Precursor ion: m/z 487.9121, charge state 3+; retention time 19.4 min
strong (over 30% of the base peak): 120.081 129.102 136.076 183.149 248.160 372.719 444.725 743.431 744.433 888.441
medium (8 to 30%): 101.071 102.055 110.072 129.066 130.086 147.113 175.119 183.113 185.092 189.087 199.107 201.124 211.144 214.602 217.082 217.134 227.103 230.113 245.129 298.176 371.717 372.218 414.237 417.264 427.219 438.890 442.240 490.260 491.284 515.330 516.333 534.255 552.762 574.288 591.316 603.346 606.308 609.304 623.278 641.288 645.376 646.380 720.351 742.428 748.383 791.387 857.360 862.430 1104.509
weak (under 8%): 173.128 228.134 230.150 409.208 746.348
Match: FPLSEPANDKDTK [0.99]
Modifications: none
Formula: C64H100N16O23
Precursor mass error: -0.2 ppm
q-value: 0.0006
Termini: one end was not made by the enzyme
Order not fixed by the main ion series: S4-E5, K10-D11
Peak annotations: 147.113 y1, 248.160 y2, 491.284 y4, 606.308 y5, 720.351 y6, 791.387 y7, 888.441 y8, 444.725 y8^2, 1104.509 y10, 552.762 y10^2, 609.304 y11^2, 438.890 y12^3, 245.129 b2, 574.288 b5, 129.102 y1-18, 130.086 y1-17, 230.150 y2-18, 217.134 a2, 298.176 int(PLS), 427.219 int(PLSE), 641.288 int(PANDKD), 102.055 E immonium, 120.081 F immonium

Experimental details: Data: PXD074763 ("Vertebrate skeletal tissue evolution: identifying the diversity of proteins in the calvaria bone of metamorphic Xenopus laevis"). The sample analysed here came from Xenopus laevis. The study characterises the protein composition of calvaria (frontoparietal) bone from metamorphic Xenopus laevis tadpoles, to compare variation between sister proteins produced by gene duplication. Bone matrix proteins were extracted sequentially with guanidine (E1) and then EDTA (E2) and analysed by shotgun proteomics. Experimental condition: material: calvaria bone (frontoparietal); time: stage NF60 (metamorphic tadpole). Proteolysis was carried out with trypsin. Instrument and fragmentation method: Q Exactive HF-X, HCD.